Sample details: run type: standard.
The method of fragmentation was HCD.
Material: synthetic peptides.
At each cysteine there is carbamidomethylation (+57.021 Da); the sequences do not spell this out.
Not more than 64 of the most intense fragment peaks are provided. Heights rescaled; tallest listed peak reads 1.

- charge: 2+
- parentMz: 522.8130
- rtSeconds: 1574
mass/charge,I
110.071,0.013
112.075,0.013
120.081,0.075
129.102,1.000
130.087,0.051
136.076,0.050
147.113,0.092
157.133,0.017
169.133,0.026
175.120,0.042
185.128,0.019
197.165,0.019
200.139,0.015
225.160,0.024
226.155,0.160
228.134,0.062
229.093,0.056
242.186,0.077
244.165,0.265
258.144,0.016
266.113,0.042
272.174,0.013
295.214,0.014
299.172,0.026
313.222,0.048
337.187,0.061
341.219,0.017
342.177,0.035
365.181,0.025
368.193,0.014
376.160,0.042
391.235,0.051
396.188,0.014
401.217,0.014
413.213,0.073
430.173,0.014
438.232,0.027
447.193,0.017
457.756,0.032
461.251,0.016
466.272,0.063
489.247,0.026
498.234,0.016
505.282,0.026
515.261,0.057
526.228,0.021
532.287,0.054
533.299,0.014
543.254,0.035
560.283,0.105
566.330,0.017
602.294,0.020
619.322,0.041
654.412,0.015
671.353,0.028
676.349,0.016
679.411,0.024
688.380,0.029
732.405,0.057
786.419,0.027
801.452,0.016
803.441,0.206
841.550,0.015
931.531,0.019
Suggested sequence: LKALNNFPK (99%)
Mods: none
Formula: C49H81N13O12
Precursor mass error: -1.3 ppm
Explained intensity: 71%
Backbone bonds with an ion: 8 of 8
Observed mass: 1043.611 Da
Stretches of unproven order: none
Fragment assignments: y1 +K = 147.113, y2 +P = 244.165, y3 +F = 391.235, y4 +N = 505.282, y5 +N = 619.322, y6 +L = 732.405, y7 +A = 803.441, y8 +K = 931.531, y8 2+ = 466.272, b2 +LK = 242.186, b3 +A = 313.222, b7 = 801.452, y1-H2O = 129.102, y1-NH3 = 130.087, y2-H2O = 226.155, y5-NH3 = 602.294, y7-NH3 = 786.419, y8-NH3 2+ = 457.756, b2-NH3 = 225.160, b3-H2O = 295.214, internal-ALN = 299.172, internal-LNN = 342.177, internal-NNF = 376.160, internal-ALNN = 413.213, internal-LNNF = 489.247, imm F = 120.081